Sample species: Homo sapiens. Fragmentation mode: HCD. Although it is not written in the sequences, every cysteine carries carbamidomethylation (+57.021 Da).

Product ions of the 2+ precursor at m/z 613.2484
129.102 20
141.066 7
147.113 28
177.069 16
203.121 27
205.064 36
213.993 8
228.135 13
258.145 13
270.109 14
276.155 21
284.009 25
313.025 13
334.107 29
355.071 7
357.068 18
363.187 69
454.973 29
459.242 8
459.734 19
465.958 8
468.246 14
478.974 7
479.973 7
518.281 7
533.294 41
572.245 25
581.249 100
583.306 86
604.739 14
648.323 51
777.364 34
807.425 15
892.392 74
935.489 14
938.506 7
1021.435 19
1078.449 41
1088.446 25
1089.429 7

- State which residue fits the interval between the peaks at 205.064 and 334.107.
  The residue mass of glutamate (E) is 129.043, which matches the gap of 129.043.

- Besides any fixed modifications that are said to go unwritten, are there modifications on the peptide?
  Yes: oxidation on M1.

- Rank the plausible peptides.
  M[Oxidation]GEDEDGLSEK
Certainty: 0.99

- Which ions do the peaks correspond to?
  129.102 [y1-H2O], 141.066 [b2-CH4SO], 147.113 [y1], 177.069 [a2], 205.064 [b2], 258.145 [y2-H2O], 270.109 [b3-CH4SO], 276.155 [y2], 334.107 [b3], 363.187 [y3], 459.242 [y4-NH3], 533.294 [y5], 581.249 [parent-CH4SO++], 604.739 [parent-NH3++], 648.323 [y6], 777.364 [y7], 892.392 [y8], 1021.435 [y9], 1078.449 [y10]

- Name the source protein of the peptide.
  Inactive phospholipase D5 (PLD5, Q8N7P1), residues 92 to 102.

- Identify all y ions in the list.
  y1, y2, y3, y5, y6, y7, y8, y9 and y10.

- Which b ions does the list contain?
  b2 and b3.